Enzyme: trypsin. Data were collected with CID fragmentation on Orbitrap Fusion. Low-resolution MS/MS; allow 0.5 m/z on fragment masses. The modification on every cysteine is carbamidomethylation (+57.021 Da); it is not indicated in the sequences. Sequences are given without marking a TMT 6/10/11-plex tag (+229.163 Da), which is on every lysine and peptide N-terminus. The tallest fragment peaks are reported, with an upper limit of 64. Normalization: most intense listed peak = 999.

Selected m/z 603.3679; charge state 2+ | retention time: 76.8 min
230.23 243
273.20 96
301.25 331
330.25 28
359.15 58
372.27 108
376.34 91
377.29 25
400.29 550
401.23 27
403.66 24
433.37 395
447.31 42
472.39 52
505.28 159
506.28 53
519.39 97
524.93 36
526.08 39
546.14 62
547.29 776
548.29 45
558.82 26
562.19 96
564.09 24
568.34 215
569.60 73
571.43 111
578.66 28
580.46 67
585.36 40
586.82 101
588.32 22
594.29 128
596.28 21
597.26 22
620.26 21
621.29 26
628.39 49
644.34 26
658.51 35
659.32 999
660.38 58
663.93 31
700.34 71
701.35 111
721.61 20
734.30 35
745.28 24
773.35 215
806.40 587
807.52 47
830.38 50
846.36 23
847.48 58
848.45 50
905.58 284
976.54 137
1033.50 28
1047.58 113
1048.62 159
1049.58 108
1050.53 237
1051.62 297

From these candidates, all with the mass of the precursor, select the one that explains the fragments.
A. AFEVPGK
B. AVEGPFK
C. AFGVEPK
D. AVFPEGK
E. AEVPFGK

Choice D (AVFPEGK).

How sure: very high, 99%
Explained peaks: y1 (376.34), y2 (433.37), y3 (562.19), y4 (659.32), y4^2 (330.25), y5 (806.40), y5^2 (403.66), y6 (905.58), b1 (301.25), b2 (400.29), b3 (547.29), b4 (644.34), b5 (773.35), b6 (830.38), y1-NH3 (359.15), a1 (273.20), a2 (372.27), a3 (519.39), precursor-H2O^2 (594.29), y1 isotope (377.29), b2 isotope (401.23), b3 isotope (548.29), y4 isotope (660.38), y5 isotope (807.52)